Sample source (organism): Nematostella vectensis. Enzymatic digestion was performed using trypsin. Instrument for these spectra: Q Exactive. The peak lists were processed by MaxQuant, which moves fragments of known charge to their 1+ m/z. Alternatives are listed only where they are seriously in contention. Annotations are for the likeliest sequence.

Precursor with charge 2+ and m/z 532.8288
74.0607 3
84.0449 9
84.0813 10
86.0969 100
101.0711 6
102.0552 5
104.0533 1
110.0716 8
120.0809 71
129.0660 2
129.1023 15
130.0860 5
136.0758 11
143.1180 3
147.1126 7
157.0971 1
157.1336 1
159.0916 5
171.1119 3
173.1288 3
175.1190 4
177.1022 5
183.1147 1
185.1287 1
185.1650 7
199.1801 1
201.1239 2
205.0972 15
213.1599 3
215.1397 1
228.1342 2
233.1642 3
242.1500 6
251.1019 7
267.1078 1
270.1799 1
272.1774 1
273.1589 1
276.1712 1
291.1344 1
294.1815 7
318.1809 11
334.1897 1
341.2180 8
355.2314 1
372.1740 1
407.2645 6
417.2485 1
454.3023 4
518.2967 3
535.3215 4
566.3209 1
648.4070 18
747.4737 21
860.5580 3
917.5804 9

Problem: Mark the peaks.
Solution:
147.11 → y1
294.18 → y2
407.26 → y3
535.32 → y4
648.41 → y5
747.47 → y6
860.56 → y7
917.58 → y8
205.10 → b2
318.18 → b3
417.25 → b4
129.10 → y1-H2O
130.09 → y1-NH3
276.17 → y2-H2O
518.30 → y4-NH3
177.10 → a2
143.12 → GI-CO internal
171.11 → GI internal
185.17 → IV-CO internal
213.16 → IV internal
242.15 → LQ internal
270.18 → GIV internal
341.22 → VLQ internal
355.23 → LQI internal
454.30 → IVLQ internal
84.04 → immonium Q-NH3
84.08 → immonium K-NH3
86.10 → immonium L/I
101.07 → immonium Q
120.08 → immonium F

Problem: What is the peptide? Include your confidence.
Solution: FGIVLQIFK (prob. 0.99)